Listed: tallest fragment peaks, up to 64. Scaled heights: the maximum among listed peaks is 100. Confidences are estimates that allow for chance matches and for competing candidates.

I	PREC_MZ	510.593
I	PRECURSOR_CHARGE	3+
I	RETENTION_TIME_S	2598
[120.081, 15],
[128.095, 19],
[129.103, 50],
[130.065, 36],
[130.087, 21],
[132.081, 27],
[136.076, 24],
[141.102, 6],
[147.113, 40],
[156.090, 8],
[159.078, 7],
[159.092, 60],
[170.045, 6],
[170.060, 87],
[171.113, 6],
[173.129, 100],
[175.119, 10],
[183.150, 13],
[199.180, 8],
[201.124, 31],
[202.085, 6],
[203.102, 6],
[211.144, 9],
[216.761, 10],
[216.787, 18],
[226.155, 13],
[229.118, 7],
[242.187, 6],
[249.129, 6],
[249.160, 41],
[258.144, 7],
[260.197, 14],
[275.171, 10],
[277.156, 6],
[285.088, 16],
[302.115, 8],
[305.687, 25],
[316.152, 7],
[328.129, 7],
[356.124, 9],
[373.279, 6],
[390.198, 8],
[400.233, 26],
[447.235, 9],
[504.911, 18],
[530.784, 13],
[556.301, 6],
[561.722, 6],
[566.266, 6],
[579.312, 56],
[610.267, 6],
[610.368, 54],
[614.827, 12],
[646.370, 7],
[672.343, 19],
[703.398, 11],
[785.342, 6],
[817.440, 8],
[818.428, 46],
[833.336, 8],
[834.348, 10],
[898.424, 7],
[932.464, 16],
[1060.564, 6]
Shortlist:
  WDAPKDNGGSEILK (prob. 99%)
Modifications: none | Elemental formula: C67H104N18O23 | Share of listed intensity explained: 32% | Backbone bonds with an ion: 11 of 13 | Species: Mus musculus | Measured neutral mass: 1528.757 Da
Assigned peaks: 147.113 [y(1)+], 260.197 [y(2)+], 373.279 [y(3)+], 646.370 [y(6)+], 703.398 [y(7)+], 817.440 [y(8)+], 932.464 [y(9)+], 1060.564 [y(10)+], 530.784 [y(10)++], 579.312 [y(11)++], 614.827 [y(12)++], 672.343 [y(13)++], 302.115 [b(2)+], 129.103 [y(1)-H2O+], 130.087 [y(1)-NH3+], 242.187 [y(2)-H2O+], 504.911 [parent-NH3+++], 159.092 [immonium W]

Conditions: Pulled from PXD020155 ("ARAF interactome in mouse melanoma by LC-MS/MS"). The sample derives from Mus musculus. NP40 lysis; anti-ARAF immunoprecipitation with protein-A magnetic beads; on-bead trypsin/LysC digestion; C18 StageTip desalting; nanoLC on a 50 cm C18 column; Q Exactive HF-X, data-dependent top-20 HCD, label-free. The sample: strain: NRAS-mutated mouse melanoma cells; material: cultured melanoma cells; medium: HAM F-12 with 10% fetal bovine serum; extract: anti-ARAF immunoprecipitation, on-bead tryptic digest. Digest: trypsin. The peptide ions were fragmented by HCD; the mass spectrometer was Q Exactive HF-X.